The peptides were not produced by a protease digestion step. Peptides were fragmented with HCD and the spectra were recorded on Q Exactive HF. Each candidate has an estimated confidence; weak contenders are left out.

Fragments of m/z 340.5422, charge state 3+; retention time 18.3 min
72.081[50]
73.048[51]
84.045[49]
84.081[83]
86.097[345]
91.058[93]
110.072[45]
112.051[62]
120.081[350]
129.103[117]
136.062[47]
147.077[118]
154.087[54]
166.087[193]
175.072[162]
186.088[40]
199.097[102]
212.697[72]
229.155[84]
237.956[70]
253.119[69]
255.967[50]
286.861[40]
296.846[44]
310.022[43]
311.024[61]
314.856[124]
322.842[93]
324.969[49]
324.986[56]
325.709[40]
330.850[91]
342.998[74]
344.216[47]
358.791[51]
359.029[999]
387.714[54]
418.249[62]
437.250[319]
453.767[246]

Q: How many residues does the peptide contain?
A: 9 residues in total.

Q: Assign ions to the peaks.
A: y2 +PL at 229.155, y5^2 +HRK at 325.709, y7^2 +NA at 418.249, y8^2 +A at 453.767, b7-NH3^2 at 387.714, immonium K-NH3 at 84.081, immonium L/I at 86.097, immonium H at 110.072

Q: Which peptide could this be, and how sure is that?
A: IANAHRKPL (high, 98%)

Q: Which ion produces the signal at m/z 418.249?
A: At m/z 418.249: y7^2, corresponding to the last 7 residues (NAHRKPL), charge 2+.

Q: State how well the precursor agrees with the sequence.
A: Theory gives m/z 340.5418; the error is then +1.1 ppm.